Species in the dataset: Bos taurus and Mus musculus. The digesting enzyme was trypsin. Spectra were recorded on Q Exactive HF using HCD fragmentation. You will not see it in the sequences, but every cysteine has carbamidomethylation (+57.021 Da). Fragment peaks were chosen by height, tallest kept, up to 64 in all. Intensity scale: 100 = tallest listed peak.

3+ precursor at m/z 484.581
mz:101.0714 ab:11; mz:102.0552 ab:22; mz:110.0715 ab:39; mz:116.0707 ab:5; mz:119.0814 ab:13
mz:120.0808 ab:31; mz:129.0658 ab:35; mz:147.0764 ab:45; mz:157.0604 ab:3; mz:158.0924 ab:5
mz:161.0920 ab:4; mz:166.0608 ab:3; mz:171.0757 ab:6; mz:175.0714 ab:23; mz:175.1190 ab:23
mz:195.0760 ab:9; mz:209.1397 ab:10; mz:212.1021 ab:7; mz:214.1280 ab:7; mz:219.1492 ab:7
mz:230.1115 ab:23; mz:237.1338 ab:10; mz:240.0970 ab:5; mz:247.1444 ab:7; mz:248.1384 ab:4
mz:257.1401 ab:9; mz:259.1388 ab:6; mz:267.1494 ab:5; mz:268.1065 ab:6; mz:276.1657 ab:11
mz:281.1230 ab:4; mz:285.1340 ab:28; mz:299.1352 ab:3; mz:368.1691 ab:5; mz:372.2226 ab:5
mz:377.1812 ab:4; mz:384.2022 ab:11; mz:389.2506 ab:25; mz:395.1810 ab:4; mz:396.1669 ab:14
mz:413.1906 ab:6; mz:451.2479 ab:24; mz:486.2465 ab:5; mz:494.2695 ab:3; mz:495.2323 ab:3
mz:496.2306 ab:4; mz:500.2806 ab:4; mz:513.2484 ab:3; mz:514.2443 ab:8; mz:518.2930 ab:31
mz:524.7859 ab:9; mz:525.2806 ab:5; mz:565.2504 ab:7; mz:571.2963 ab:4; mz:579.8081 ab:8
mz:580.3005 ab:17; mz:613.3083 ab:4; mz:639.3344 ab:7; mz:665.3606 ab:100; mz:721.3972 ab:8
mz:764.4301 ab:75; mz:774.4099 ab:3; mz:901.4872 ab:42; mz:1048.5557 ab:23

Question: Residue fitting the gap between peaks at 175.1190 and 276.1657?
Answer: The step is 101.0467; threonine (T) has residue mass 101.0477 and matches it.

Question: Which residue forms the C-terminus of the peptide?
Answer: The residue is arginine (R).

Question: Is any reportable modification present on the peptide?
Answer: None.

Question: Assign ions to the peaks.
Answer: 665.3606: y5 | 764.4301: y6 | 147.0764: a2 | 901.4872: y7 | 110.0715: imm. H | 518.2930: y4 | 120.0808: imm. F | 285.1340: internal-FH | 389.2506: y3 | 451.2479: y7 2+ | 175.0714: b2 | 1048.5557: y8 | 230.1115: internal-TQ | 175.1190: y1 | 102.0552: imm. E | 580.3005: y9-NH3 2+ | 384.2022: internal-FHV | 101.0714: imm. Q | 276.1657: y2 | 237.1338: internal-HV | 209.1397: internal-HV-CO | 257.1401: internal-FH-CO | 524.7859: y8 2+ | 579.8081: y9-H2O 2+ | 514.2443: internal-TQFH | 212.1021: internal-TQ-H2O | 219.1492: internal-VF-CO | 247.1444: internal-VF | 639.3344: y10 2+ | 259.1388: y2-NH3 | 413.1906: internal-QFH | 158.0924: y1-NH3 | 372.2226: y3-NH3 | 377.1812: internal-TQF | 500.2806: y4-H2O | 157.0604: b2-H2O | 513.2484: internal-HVFE

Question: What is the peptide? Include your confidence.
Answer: {"SSTQFHVFELTR": 0.99}

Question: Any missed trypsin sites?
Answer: None.